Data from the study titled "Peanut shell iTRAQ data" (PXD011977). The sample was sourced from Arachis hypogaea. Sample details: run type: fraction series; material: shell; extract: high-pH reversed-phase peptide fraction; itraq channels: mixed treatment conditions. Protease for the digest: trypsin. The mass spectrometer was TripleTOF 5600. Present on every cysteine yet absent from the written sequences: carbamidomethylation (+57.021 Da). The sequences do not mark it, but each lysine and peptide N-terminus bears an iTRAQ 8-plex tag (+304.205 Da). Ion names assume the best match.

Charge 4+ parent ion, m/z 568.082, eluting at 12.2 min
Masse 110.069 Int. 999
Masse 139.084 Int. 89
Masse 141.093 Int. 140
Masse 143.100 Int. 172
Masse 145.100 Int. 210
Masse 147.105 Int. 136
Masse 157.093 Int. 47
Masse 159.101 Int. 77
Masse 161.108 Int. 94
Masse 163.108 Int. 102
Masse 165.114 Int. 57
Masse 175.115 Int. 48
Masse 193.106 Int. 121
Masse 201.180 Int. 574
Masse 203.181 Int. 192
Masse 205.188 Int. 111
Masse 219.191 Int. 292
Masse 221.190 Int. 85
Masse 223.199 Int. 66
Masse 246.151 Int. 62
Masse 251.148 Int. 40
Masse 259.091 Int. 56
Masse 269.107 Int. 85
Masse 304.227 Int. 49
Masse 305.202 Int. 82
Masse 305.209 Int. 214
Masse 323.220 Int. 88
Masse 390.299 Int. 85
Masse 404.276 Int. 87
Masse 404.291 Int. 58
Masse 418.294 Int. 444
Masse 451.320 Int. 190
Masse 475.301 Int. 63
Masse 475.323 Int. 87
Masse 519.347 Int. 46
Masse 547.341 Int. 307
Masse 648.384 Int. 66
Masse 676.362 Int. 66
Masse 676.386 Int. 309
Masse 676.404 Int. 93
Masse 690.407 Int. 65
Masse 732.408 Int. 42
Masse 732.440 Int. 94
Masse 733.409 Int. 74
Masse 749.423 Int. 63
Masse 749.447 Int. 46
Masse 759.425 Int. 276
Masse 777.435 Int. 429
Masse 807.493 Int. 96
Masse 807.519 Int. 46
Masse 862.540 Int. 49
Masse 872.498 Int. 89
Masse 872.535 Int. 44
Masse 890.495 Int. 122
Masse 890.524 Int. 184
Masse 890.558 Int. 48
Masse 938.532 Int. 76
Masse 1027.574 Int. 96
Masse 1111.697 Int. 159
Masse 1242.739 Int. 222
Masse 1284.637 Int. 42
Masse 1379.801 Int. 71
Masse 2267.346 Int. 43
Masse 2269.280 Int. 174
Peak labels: 451.320 -> y1 | 1111.697 -> y5 | 1242.739 -> y6 | 1379.801 -> y7 | 690.407 -> y7^2+ | 418.294 -> b1 | 547.341 -> b2 | 676.386 -> b3 | 777.435 -> b4 | 890.524 -> b5 | 1027.574 -> b6 | 759.425 -> b4-18 | 872.498 -> b5-18 | 390.299 -> a1 | 519.347 -> a2 | 648.384 -> a3 | 259.091 -> int. EE | 269.107 -> int. HM | 110.069 -> immonium H
Candidate peptides:
- IEETLHMGGNKK, firm, 99%
Modified residues: only the fixed ones; Molecular formula: C78[13C]21H169N26[15N]3O28S; Bond coverage: 8 of 11; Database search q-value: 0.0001